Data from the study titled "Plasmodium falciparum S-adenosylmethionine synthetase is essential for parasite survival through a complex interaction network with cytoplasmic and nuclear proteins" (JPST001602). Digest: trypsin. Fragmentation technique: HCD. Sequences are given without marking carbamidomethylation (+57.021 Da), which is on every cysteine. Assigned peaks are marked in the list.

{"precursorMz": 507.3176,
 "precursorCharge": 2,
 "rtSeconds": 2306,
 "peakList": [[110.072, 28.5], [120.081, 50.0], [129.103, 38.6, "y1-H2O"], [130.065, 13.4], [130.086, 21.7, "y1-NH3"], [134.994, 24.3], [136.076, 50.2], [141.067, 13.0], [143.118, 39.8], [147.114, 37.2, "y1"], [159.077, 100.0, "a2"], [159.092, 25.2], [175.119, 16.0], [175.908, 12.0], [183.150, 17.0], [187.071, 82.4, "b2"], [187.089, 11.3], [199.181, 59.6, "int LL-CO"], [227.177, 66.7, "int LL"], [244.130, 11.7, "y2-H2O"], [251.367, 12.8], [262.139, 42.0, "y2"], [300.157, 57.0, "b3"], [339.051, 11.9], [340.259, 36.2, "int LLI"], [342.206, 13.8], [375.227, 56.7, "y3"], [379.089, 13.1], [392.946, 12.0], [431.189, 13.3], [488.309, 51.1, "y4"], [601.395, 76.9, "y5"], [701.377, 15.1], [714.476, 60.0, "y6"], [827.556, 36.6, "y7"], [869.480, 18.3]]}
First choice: DALLIILDK
ID confidence: 0.99
Theoretical neutral mass: 1012.6168 Da
Error: +3.7 ppm
Bonds covered: 7 of 8
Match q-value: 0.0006
Observed mass: 1012.621 Da
Order taken from the database: D1-A2